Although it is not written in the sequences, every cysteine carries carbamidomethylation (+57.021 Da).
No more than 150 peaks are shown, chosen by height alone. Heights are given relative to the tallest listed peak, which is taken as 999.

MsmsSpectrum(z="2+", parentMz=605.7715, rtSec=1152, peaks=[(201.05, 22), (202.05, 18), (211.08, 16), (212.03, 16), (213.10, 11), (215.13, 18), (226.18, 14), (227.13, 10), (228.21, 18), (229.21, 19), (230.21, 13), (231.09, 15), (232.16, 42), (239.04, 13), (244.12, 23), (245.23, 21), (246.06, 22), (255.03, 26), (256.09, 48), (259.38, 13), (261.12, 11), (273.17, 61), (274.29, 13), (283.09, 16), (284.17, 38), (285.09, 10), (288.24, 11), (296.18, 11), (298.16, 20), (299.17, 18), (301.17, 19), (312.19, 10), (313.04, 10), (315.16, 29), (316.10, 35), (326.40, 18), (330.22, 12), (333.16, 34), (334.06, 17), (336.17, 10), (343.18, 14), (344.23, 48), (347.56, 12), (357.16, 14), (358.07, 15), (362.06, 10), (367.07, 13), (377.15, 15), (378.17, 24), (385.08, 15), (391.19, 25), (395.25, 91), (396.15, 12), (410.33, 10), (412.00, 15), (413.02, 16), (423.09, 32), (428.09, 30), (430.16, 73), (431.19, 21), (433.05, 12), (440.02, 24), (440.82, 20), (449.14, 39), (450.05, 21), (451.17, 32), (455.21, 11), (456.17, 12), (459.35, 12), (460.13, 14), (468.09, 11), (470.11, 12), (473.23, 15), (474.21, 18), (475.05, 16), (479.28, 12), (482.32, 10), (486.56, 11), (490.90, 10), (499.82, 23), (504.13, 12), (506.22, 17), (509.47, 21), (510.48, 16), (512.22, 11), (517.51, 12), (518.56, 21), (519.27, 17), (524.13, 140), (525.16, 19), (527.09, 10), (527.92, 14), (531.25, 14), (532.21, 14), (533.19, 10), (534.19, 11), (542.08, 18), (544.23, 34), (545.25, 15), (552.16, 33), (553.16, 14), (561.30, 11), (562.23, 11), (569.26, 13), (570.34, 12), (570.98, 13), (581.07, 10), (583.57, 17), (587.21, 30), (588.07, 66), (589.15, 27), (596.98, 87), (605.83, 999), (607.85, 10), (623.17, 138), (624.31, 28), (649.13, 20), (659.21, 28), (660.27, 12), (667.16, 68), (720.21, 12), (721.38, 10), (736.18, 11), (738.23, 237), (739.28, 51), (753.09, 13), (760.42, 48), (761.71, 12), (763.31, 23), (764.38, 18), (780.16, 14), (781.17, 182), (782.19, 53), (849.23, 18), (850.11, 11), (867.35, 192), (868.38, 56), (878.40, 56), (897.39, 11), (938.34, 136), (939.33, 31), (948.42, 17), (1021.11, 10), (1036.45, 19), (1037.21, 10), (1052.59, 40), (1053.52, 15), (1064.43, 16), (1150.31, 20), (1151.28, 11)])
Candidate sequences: {"ASNAEDVEYGR": 0.99}
Elemental formula: C49H75N15O21; Share of listed intensity explained: 34%; Bonds covered: 9 of 10; Order not fixed by the main ion series: A1-S2
What each peak is:
232.16	y2
395.25	y3
524.13	y4
623.17	y5
738.23	y6
867.35	y7
938.34	y8
1052.59	y9
273.17	b3
344.23	b4
473.23	b5
588.07	b6
1036.45	b10
378.17	y3-NH3
506.22	y4-H2O
255.03	b3-H2O
256.09	b3-NH3
455.21	b5-H2O
456.17	b5-NH3
316.10	a4
596.98	parent-H2O^2
396.15	y3+i
525.16	y4+i
589.15	b6+i
624.31	y5+i
739.28	y6+i
868.38	y7+i
939.33	y8+i
1053.52	y9+i

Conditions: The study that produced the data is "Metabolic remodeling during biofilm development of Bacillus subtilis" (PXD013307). The sample was taken from Bacillus subtilis subsp. subtilis NCIB 3610 = ATCC 6051 = DSM 10. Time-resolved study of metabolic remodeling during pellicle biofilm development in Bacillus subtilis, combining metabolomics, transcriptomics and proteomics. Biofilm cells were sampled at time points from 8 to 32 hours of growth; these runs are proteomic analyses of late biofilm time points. Sample conditions: strain: NCIB 3610; material: pellicle biofilm cells; time: 32 h. Proteolysis was carried out with trypsin. MS/MS fragmentation: HCD. Fragments were measured at unit resolution, so match them within 0.5 m/z.